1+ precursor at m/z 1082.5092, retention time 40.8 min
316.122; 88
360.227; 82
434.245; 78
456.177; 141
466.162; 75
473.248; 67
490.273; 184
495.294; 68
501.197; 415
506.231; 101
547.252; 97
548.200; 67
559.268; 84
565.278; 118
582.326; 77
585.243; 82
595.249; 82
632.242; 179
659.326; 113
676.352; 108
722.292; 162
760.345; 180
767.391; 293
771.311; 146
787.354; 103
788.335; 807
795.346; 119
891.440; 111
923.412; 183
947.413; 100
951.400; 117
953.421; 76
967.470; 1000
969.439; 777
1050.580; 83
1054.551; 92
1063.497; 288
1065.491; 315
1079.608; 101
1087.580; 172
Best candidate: DAENAMRYI (confident, 99%)
Precursor error: +14.5 ppm; Explained intensity: 52%; Bonds covered: 6 of 8; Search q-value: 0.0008; Species: Homo sapiens; Precursor neutral mass: 1081.502 Da
Assigned peaks: y4 (582.326); y6 +NA (767.391); y8 +AE (967.470); b3 +DAE (316.122); b5 +NA (501.197); b6 +M (632.242); b7 +R (788.335); b8 +Y (951.400); y4-NH3 (565.278); b7-NH3 (771.311); a7 (760.345); a8 (923.412); prec-NH3 (1065.491)

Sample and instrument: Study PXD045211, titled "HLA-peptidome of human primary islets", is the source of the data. The specimen is from Homo sapiens. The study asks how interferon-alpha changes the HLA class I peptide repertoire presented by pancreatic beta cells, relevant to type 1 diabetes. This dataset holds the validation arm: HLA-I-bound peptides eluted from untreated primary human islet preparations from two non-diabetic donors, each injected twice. The sample: material: pancreatic islets; clinical group: non-diabetic donor; treatment: none (untreated); extract: HLA class I-bound peptides (W6/32 immunoprecipitation). Proteolytic digestion was not part of the sample preparation. Instrument used: timsTOF SCP.